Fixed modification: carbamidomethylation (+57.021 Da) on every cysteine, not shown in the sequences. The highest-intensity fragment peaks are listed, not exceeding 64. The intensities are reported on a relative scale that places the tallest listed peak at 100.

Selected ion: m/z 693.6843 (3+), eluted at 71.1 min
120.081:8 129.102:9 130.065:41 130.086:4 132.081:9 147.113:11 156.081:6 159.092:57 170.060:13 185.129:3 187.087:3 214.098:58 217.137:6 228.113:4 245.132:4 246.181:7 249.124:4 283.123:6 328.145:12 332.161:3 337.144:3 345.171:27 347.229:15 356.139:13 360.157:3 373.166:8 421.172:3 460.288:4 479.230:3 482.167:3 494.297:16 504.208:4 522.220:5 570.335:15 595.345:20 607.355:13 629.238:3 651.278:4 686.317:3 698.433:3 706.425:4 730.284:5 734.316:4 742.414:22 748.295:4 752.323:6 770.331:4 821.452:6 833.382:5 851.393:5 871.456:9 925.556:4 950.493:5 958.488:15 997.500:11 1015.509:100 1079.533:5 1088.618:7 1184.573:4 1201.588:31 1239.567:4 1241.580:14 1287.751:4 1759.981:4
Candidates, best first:
#1 LATPVFDGAQEEDVFATLR (0.90)
Calculated monoisotopic mass: 2078.0320 Da | Backbone bonds with an ion: 7 of 18 | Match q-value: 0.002 | Observed mass: 2078.031 Da | Residues whose order the peaks leave open: L1-A2, T3-Q10, A16-R19
Assigned peaks:
- b12-NH3, 1241.58
- y5, 607.36
- imm(F), 120.08
- y7, 821.45
- y9, 1079.53
- y8, 950.49
- y4, 460.29
- y6, 706.43
- b2, 185.13
Probable second peptide in the scan: WWGSEFTFTVK, 2+, precursor 694.34. Ions: y1 147.11, y2 246.18, y3 347.23, b2 373.17, y4 494.30, y5 595.35, y6 742.41, y7 871.46, y8 958.49, y9 1015.51, y10 1201.59

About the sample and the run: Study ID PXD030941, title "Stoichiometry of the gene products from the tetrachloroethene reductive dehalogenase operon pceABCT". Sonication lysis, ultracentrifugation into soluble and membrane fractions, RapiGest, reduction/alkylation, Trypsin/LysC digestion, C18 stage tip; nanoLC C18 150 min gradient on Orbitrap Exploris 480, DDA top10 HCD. The protein sample was treated with trypsin for digestion. Instrument of acquisition: Orbitrap Exploris 480.